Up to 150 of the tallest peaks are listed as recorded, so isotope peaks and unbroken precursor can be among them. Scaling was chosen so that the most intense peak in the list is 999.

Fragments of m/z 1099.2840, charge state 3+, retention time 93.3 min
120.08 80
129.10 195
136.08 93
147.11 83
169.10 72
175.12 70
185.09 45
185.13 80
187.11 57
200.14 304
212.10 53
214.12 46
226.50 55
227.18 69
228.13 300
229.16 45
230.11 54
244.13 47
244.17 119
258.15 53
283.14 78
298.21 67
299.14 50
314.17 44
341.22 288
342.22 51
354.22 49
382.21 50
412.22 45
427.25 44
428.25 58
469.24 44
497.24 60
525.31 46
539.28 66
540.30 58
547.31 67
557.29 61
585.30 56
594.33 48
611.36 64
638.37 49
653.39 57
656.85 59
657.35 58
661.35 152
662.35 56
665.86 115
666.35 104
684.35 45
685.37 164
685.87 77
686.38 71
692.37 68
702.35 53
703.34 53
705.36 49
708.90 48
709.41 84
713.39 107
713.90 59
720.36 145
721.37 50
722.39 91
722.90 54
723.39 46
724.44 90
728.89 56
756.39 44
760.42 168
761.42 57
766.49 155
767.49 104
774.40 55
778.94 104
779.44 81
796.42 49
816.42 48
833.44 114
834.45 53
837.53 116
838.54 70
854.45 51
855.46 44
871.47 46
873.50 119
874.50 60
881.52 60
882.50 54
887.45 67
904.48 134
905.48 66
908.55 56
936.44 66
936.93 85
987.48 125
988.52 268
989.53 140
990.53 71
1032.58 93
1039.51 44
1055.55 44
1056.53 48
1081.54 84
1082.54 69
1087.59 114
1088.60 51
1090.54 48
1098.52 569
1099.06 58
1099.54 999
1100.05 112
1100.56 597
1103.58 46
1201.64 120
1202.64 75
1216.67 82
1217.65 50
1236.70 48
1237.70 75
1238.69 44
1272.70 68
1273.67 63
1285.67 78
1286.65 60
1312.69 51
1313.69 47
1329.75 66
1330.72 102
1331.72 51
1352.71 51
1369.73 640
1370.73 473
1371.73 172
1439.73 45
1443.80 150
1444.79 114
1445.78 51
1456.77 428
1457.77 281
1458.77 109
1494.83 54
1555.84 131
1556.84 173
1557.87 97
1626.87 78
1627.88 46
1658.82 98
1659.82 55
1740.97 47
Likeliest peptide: NLISEYIAKPNSIILAVSPANVDIVNSEALK
Confidence: 99%
Modifications: none
Molecular formula: C148H247N37O47
Calculated monoisotopic mass: 3294.8075 Da
Cleavages seen: 24 of 30
Observed mass: 3294.830 Da
Stretches of unproven order: N1-L2, P10-S12, S27-L30
Peak assignments:
* 129.10 = y1-18
* 136.08 = Imm-Y
* 147.11 = y1
* 169.10 = int(PA)
* 185.09 = int(SP)
* 185.13 = int(IA)
* 187.11 = int(VS)
* 200.14 = a2
* 212.10 = int(PN)
* 214.12 = int(NV)
* 227.18 = int(LI)
* 228.13 = b2
* 258.15 = int(AVS)
* 283.14 = int(PAN)
* 298.21 = int(ILA)
* 299.14 = int(PNS)
* 314.17 = int(EAL)
* 341.22 = b3
* 342.22 = b3 isotope
* 382.21 = int(PANV)
* 412.22 = int(PNSI)
* 428.25 = b4
* 497.24 = int(PANVD)
* 525.31 = int(PNSII)
* 539.28 = b5-18
* 547.31 = y5
* 557.29 = b5
* 656.85 = b12-18^2+
* 657.35 = b12-18^2+ isotope
* 661.35 = y6
* 662.35 = y6 isotope
* 665.86 = b12^2+
* 666.35 = b12^2+ isotope
* 685.37 = y13^2+
* 685.87 = y13^2+ isotope
* 686.38 = y13^2+ 2nd isotope
* 692.37 = a6
* 702.35 = b6-18
* 703.34 = b6-17
* 713.39 = b13-18^2+
* 713.90 = b13-18^2+ isotope
* 720.36 = b6
* 721.37 = b6 isotope
* 722.39 = b13^2+
* 722.90 = b13^2+ isotope
* 728.89 = y14^2+
* 760.42 = y7
* 761.42 = y7 isotope
* 778.94 = b14^2+
* 779.44 = b14^2+ isotope
* 816.42 = b7-17
* 833.44 = b7
* 834.45 = b7 isotope
* 873.50 = y8
* 874.50 = y8 isotope
* 887.45 = b8-17
* 904.48 = b8
* 905.48 = b8 isotope
* 988.52 = y9
* 989.53 = y9 isotope
* 990.53 = y9 2nd isotope
* 1032.58 = b9
* 1087.59 = y10
* 1088.60 = y10 isotope
* 1201.64 = y11
* 1202.64 = y11 isotope
* 1272.70 = y12
* 1312.69 = b12-18
* 1313.69 = b12-18 isotope
* 1330.72 = b12
* 1331.72 = b12 isotope
* 1352.71 = y13-17
* 1369.73 = y13
* 1370.73 = y13 isotope
* 1371.73 = y13 2nd isotope
* 1439.73 = y14-17
* 1443.80 = b13
* 1444.79 = b13 isotope
* 1456.77 = y14
* 1457.77 = y14 isotope
* 1458.77 = y14 2nd isotope
* 1555.84 = y15
* 1556.84 = b14
* 1626.87 = y16
* 1627.88 = y16 isotope

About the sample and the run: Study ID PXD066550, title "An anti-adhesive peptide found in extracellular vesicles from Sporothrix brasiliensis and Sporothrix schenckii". The sample was prepared from Sporothrix sp. Proteins were cut into peptides with trypsin. Mass spectrometer: Orbitrap Exploris 480. Fragmentation method: HCD.